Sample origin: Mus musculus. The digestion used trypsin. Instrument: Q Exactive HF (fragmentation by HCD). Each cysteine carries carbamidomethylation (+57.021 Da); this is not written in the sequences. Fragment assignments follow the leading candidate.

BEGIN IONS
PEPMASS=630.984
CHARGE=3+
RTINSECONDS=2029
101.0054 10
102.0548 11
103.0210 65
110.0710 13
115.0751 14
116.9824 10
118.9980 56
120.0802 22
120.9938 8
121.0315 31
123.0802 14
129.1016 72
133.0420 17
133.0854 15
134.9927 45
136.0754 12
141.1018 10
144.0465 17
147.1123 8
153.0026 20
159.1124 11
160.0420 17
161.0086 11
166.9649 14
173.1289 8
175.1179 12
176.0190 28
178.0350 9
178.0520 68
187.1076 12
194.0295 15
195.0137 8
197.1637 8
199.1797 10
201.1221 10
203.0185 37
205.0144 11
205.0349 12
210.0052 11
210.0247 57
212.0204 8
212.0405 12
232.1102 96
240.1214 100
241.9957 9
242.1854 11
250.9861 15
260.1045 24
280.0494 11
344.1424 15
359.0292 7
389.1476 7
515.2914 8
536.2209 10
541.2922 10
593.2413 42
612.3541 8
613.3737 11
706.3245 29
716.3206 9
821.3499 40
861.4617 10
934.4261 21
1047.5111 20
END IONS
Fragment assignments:
232.1102 → a2
593.2413 → y5
821.3499 → y7
706.3245 → y6
260.1045 → b2
934.4261 → y8
1047.5111 → y9
133.0420 → a1
344.1424 → int. VED
175.1179 → y1
102.0548 → Imm-E
536.2209 → y4
716.3206 → b6
389.1476 → b3
Top hit: CVEDVLKLIDIGNSCR (confidence 99%)
Modifications: only the fixed ones
Elemental formula: C78H135N23O27S2
Backbone bonds with an ion: 10 of 15
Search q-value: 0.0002
Species: Mus musculus